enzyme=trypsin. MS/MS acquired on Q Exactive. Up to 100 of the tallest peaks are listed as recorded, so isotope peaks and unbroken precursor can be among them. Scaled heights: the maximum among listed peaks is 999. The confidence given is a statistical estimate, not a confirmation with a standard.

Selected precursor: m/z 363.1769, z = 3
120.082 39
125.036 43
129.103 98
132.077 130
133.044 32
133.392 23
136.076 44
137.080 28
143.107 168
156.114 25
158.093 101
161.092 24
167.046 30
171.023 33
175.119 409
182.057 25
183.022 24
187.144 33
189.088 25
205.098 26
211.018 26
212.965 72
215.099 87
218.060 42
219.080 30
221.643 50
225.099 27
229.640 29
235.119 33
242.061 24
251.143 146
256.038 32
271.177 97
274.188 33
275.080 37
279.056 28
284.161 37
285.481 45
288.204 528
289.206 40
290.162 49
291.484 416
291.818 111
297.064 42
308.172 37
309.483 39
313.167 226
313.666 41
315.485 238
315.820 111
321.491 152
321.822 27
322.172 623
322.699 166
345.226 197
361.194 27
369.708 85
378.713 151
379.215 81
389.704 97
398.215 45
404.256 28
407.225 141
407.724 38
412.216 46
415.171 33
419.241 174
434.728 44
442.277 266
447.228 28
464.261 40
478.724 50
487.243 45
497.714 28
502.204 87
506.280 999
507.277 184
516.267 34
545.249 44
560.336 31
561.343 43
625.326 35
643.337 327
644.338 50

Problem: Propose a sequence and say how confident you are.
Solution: NC(cam)GLHSMLR
Est. probability: 99%

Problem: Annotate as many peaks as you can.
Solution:
175.12 → y1 +R
288.20 → y2 +L
419.24 → y3 +M
506.28 → y4 +S
643.34 → y5 +H
322.17 → y5^2
378.71 → y6^2 +L
407.23 → y7^2 +G
487.24 → y8^2 +C(cam)
275.08 → b2 +NC(cam)
158.09 → y1-17
271.18 → y2-17
625.33 → y5-18
313.17 → y5-18^2
369.71 → y6-18^2
398.22 → y7-18^2
478.72 → y8-17^2
218.06 → internal C(cam)G
219.08 → internal SM
225.10 → internal HS
308.17 → internal GLH
133.04 → imm(C(cam))
289.21 → y2 isotope
313.67 → y5-18^2 isotope
379.22 → y6^2 isotope
407.72 → y7^2 isotope
644.34 → y5 isotope

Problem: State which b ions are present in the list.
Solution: b2.